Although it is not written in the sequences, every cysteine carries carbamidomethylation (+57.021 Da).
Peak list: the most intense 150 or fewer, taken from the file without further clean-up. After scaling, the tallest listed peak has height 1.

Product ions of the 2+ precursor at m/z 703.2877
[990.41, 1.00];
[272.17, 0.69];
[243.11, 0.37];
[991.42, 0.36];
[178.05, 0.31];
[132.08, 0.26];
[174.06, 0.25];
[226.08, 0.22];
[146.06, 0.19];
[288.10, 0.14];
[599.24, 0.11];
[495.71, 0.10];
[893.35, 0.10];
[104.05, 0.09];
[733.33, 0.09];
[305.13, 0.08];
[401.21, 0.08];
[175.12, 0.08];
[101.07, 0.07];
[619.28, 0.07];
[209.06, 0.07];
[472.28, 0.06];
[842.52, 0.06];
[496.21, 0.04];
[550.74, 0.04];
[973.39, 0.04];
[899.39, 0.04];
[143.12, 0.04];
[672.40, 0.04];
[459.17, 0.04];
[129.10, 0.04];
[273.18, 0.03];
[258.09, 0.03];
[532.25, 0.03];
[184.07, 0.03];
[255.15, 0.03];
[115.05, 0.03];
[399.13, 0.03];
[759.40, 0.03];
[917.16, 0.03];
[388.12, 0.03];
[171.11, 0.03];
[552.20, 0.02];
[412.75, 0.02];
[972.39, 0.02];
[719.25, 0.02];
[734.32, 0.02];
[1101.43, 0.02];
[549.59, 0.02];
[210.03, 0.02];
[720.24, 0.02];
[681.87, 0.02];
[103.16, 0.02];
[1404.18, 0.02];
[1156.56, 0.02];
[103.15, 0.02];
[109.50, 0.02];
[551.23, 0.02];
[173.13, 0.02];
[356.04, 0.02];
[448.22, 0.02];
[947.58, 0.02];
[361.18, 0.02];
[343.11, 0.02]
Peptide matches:
  [Acetyl]-MNQPCNSMEPR (99%)
Chemical formula: C54H88N18O20S3; Monoisotopic mass: 1404.5584 Da; Intensity explained: 68%; Backbone bonds with an ion: 10 of 10; Organism: Homo sapiens; Order taken from the database: none
Fragment assignments: {"101.07": "Q immonium", "104.05": "M immonium", "146.06": "a1", "174.06": "b1", "175.12": "y1", "243.11": "int NQ", "255.15": "y2-NH3", "258.09": "int PC", "272.17": "y2", "273.18": "y2 isotope", "288.10": "b2", "399.13": "b3-NH3", "401.21": "y3", "459.17": "int PCNS", "495.71": "y8++", "496.21": "y8++ isotope", "532.25": "y4", "550.74": "y9-H2O++", "551.23": "y9-H2O++ isotope", "619.28": "y5", "733.33": "y6", "893.35": "y7", "973.39": "y8-NH3", "990.41": "y8", "991.42": "y8 isotope"}

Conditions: The material is from Homo sapiens. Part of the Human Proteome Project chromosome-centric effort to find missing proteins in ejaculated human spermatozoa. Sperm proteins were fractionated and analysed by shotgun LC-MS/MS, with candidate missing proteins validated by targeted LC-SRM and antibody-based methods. Peptides were produced with trypsin as the protease. Precursor fragmentation: HCD.